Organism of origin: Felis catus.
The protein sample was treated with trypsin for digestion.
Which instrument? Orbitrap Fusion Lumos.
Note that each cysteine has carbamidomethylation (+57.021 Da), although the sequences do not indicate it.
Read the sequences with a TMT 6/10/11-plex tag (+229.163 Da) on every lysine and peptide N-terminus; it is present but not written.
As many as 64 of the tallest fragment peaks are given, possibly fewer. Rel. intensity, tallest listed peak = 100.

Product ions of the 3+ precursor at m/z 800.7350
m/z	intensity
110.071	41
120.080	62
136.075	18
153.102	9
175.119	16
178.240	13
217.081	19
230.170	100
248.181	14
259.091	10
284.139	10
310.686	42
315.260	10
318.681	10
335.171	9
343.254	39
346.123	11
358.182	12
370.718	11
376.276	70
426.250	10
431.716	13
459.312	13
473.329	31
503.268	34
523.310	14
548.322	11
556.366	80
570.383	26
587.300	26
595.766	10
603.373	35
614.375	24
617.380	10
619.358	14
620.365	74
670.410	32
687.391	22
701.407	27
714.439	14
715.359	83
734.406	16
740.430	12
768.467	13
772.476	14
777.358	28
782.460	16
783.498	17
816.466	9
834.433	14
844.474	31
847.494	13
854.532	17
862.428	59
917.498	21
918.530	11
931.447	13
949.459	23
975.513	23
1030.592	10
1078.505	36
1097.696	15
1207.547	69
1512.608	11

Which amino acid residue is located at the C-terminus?
Lysine [K].

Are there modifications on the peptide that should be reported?
Yes, as follows: oxidation on M16.

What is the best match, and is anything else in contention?
DGGQQFSEEFQALNPM(ox)K (0.99)

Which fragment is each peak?
376.276: y1
523.310: y2
620.365: y3
310.686: y3++
734.406: y4
847.494: y5
918.530: y6
587.300: b4
715.359: b5
862.428: b6
949.459: b7
1078.505: b8
1207.547: b9
459.312: y2-CH4SO
556.366: y3-CH4SO
670.410: y4-CH4SO
783.498: y5-CH4SO
854.532: y6-CH4SO
931.447: b7-H2O
834.433: a6
346.123: internal SEE
120.080: immonium F
230.170: tag ion

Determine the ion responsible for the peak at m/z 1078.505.
The signal at m/z 1078.505 is annotated b8: the first 8 residues (DGGQQFSE), charge 1+.

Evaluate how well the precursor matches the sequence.
We calculate m/z 800.7350, so the error is -0.1 ppm.

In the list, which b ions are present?
b4, b5, b6, b7, b8 and b9.